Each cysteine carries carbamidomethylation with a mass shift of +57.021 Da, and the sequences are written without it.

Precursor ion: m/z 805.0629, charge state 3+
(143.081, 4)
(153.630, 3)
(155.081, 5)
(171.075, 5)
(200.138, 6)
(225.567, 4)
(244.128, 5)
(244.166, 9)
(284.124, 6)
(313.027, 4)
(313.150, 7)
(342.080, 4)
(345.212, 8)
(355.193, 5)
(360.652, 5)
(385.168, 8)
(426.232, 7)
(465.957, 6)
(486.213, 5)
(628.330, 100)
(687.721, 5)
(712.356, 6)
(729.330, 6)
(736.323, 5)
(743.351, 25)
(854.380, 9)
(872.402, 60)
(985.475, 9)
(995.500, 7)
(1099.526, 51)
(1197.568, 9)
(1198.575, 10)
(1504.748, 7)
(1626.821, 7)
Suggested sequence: AATSLTANPDATTVNIEDPGETPK
Probability correct: 90%
Not ruled out: none in contention
Elemental formula: C101H165N27O41 | Bond coverage: 10 of 23 | Taxon: Homo sapiens | Stretches of unproven order: S4-T13, P19-E21, P23-K24
What each peak is: {"143.08": "b2", "155.08": "internal PG", "244.13": "b3", "244.17": "y2", "284.12": "internal PDA", "313.15": "b4-H2O", "345.21": "y3", "385.17": "internal PDAT", "426.23": "b5-H2O", "628.33": "y6", "712.36": "b8-H2O", "743.35": "y7", "854.38": "y8-H2O", "872.40": "y8", "985.48": "y9", "1099.53": "y10", "1197.57": "b13-H2O", "1198.58": "y11"}

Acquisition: The sample under study is from Homo sapiens. Fragmentation: HCD.